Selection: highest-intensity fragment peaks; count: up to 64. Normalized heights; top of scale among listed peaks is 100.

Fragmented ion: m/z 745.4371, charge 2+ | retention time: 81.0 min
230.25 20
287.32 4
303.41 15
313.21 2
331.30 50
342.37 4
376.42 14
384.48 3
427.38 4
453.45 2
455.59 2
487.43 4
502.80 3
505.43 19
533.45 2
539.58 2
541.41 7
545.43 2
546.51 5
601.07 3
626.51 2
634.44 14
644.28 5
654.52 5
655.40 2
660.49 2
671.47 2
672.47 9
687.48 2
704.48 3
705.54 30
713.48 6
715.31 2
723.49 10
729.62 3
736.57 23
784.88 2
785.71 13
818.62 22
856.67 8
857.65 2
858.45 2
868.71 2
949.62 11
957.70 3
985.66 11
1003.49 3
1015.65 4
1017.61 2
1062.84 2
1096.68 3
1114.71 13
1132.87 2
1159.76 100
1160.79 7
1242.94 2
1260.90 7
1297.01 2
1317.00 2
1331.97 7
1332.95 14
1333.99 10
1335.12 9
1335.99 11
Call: [+229.1629]-TPLMIAEEK[+229.1629] (confidence 99%)
PTMs: a TMT 6/10/11-plex tag on the N-terminus and a TMT 6/10/11-plex tag on K9 | Monoisotopic mass: 1488.8627 Da | Backbone bonds with an ion: 8 of 8 | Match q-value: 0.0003 | Protein: Xin actin-binding repeat-containing protein 2 (Xirp2, Q4U4S6) | Location: 2283-2291 | Organism: Mus musculus | Neutral mass: 1488.860 Da
Ion assignments:
- y1, 376.42
- y2, 505.43
- y3, 634.44
- y4, 705.54
- y5, 818.62
- y6, 949.62
- y7, 1062.84
- y8, 1159.76
- b1, 331.30
- b3, 541.41
- b4, 672.47
- b5, 785.71
- b6, 856.67
- b7, 985.66
- b8, 1114.71
- y2-H2O, 487.43
- y4-H2O, 687.48
- b4-H2O, 654.52
- b8-H2O, 1096.68
- a1, 303.41
- a7, 957.70
- precursor-H2O 2+, 736.57
- b4-H2O iso1, 655.40
- b6 iso1, 857.65
- y8 iso1, 1160.79

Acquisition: The sample derives from Mus musculus. The sample: strain: Diversity Outbred; material: heart; mixed in run: 10 mice of ages 6, 12 and 18 months, both sexes. Peptides were generated by digestion with trypsin. Acquisition details: instrument Orbitrap Fusion, fragmentation CID. The fragment scans are low resolution (about ±0.5 m/z).